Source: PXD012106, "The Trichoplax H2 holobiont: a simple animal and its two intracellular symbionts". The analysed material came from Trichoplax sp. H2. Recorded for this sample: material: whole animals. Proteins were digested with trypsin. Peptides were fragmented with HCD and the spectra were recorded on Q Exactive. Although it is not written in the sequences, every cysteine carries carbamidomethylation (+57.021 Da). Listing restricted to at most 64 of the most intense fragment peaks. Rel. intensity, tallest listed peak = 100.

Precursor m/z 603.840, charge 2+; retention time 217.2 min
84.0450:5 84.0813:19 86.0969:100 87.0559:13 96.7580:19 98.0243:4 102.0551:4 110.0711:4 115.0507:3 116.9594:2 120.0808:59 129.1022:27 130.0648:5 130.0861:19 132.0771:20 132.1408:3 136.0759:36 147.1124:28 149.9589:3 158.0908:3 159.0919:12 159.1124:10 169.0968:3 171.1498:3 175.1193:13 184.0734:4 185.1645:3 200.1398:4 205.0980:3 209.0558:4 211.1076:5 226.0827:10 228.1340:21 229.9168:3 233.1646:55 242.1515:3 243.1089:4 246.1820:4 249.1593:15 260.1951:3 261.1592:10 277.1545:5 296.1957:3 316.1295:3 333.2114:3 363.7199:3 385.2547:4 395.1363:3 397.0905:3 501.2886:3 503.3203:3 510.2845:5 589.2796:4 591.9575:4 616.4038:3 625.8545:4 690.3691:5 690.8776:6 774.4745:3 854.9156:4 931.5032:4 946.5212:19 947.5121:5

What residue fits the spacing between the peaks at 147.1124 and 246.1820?
Difference 99.0696, in line with valine (V) (residue mass 99.0684).

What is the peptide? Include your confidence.
1) LFGDSALAVSVK, probability 0.99

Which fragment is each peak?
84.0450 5 unassigned
84.0813 19 imm(K-17)
86.0969 100 imm(L/I)
87.0559 13 unassigned
96.7580 19 unassigned
98.0243 4 unassigned
102.0551 4 unassigned
110.0711 4 unassigned
115.0507 3 unassigned
116.9594 2 unassigned
120.0808 59 imm(F)
129.1022 27 y1-18
130.0648 5 unassigned
130.0861 19 y1-17
132.0771 20 unassigned
132.1408 3 unassigned
136.0759 36 unassigned
147.1124 28 y1
149.9589 3 unassigned
158.0908 3 unassigned
159.0919 12 unassigned
159.1124 10 unassigned
169.0968 3 unassigned
171.1498 3 unassigned
175.1193 13 unassigned
184.0734 4 unassigned
185.1645 3 unassigned
200.1398 4 unassigned
205.0980 3 int(FG)
209.0558 4 unassigned
211.1076 5 unassigned
226.0827 10 unassigned
228.1340 21 unassigned
229.9168 3 unassigned
233.1646 55 a2
242.1515 3 unassigned
243.1089 4 unassigned
246.1820 4 y2
249.1593 15 unassigned
260.1951 3 unassigned
261.1592 10 b2
277.1545 5 unassigned
296.1957 3 unassigned
316.1295 3 unassigned
333.2114 3 y3
363.7199 3 unassigned
385.2547 4 unassigned
395.1363 3 unassigned
397.0905 3 unassigned
501.2886 3 unassigned
503.3203 3 y5
510.2845 5 unassigned
589.2796 4 unassigned
591.9575 4 unassigned
616.4038 3 y6
625.8545 4 unassigned
690.3691 5 unassigned
690.8776 6 unassigned
774.4745 3 y8
854.9156 4 unassigned
931.5032 4 unassigned
946.5212 19 y10
947.5121 5 unassigned

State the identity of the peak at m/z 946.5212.
m/z 946.5212 is identified as y10, representing the last 10 residues (GDSALAVSVK), charge 1+.

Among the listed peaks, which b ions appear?
b2.

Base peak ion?
The peak at m/z 86.0969 is the ion imm(L/I), which here means the immonium ion of leucine or isoleucine.